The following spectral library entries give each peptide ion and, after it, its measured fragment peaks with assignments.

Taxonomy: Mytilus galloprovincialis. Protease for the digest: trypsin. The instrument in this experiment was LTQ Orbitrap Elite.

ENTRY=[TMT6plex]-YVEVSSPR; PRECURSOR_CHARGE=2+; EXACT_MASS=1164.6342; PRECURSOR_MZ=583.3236
Mass|Relative intensity|label
259.274|1000|
230.170|787|whole tag
1008.515|735|
253.254|706|
621.344|698|b3
257.255|673|
255.145|658|y2-NH3
259.261|623|
257.267|593|
251.247|394|
393.233|341|b1
1011.523|286|
492.301|272|b2
1165.637|257|p
272.171|246|y2
720.411|235|b4
175.119|235|y1
773.415|219|y7
1007.513|202|
365.238|197|a1
545.303|197|y5
807.444|184|b5
229.118|168|
188.159|130|
158.092|119|y1-NH3
936.476|111|
789.434|109|b5-H2O
674.347|108|y6
342.177|105|y3-NH3
136.076|104|imm Y
990.491|98|
595.383|93|
692.417|90|a4
447.313|81|
140.082|80|
593.349|77|a3
359.203|77|y3
110.071|75|
464.307|74|a2
212.139|73|
376.276|71|
446.235|69|y4
469.208|69|
993.495|57|
464.217|55|
235.144|55|
978.502|55|
894.469|53|b6
413.218|53|
328.186|50|internal-VEV
230.150|50|
201.123|50|
102.055|49|imm E
392.182|48|
876.463|46|b6-H2O
866.484|46|a6
186.153|45|
236.103|45|
475.229|44|
115.086|44|
112.086|44|imm R-NH3
263.138|42|
176.159|40|
419.238|39|
END
Certainty: 0.99